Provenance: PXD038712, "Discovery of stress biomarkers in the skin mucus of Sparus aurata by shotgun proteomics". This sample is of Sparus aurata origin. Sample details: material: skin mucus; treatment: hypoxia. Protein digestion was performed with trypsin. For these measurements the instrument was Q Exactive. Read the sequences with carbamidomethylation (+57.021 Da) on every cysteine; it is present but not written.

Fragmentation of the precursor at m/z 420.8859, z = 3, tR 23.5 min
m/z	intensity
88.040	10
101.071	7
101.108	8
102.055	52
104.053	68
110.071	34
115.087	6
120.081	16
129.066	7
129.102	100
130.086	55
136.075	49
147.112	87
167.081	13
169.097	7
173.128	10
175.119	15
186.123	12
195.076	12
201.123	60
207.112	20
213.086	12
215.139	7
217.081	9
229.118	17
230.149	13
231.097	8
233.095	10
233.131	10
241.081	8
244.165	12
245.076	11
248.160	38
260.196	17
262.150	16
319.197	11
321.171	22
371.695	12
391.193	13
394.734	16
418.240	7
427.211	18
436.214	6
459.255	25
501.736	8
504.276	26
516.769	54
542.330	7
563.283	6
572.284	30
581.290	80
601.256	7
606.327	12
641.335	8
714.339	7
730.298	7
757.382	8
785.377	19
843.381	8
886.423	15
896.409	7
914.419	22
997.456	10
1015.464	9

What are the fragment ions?
147.112 [y1], 248.160 [y2], 319.197 [y3], 394.734 [y7^2], 459.255 [y8^2], 516.769 [y9^2], 581.290 [y10^2], 229.118 [b2], 129.102 [y1-18], 130.086 [y1-17], 230.149 [y2-18], 572.284 [y10-18^2], 201.123 [a2], 88.040 [Imm-D], 101.108 [Imm-K], 102.055 [Imm-E]

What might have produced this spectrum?
VEDEARELATK
Estimated confidence: 99%
Alternatives: none found

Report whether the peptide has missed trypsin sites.
Count: 1. Location: after R6.

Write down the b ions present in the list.
b2.

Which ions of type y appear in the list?
y1, y2, y3, y7, y8, y9 and y10.